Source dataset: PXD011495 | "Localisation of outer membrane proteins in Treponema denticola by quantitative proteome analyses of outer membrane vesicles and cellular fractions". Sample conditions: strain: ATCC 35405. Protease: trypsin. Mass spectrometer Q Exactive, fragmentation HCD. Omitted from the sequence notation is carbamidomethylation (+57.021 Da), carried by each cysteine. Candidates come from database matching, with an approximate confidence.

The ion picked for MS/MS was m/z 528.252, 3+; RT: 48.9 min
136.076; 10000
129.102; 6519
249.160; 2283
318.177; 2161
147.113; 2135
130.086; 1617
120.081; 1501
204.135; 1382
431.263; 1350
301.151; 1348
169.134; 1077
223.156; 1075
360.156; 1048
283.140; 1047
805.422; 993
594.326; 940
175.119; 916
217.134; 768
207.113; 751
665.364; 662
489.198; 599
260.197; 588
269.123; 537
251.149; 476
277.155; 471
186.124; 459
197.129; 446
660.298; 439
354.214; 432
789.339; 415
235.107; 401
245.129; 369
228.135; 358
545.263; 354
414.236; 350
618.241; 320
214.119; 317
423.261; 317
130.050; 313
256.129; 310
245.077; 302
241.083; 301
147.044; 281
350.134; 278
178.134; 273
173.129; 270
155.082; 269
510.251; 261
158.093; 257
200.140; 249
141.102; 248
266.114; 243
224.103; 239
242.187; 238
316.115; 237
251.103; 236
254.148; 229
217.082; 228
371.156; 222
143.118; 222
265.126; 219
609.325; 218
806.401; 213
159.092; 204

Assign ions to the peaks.
147.113 -> y1+ +K, 204.135 -> y2+ +G, 318.177 -> y3+ +N, 431.263 -> y4+ +I, 594.326 -> y5+ +Y, 665.364 -> y6+ +A, 301.151 -> b3+ +DGK, 660.298 -> b6+ +PFD, 789.339 -> b7+ +E, 129.102 -> y1-H2O+, 130.086 -> y1-NH3+, 186.124 -> y2-H2O+, 414.236 -> y4-NH3+, 283.140 -> b3-H2O+, 200.140 -> internal IN-CO, 207.113 -> internal AY-CO, 217.082 -> internal DE-CO, 217.134 -> internal PF-CO, 228.135 -> internal IN, 235.107 -> internal AY, 245.077 -> internal DE, 245.129 -> internal PF, 249.160 -> internal YI-CO, 277.155 -> internal YI, 360.156 -> internal PFD, 489.198 -> internal PFDE, 618.241 -> internal PFDEE, 120.081 -> imm(F), 136.076 -> imm(Y)

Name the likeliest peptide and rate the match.
DGKPFDEEAYINGK
ID confidence: 99%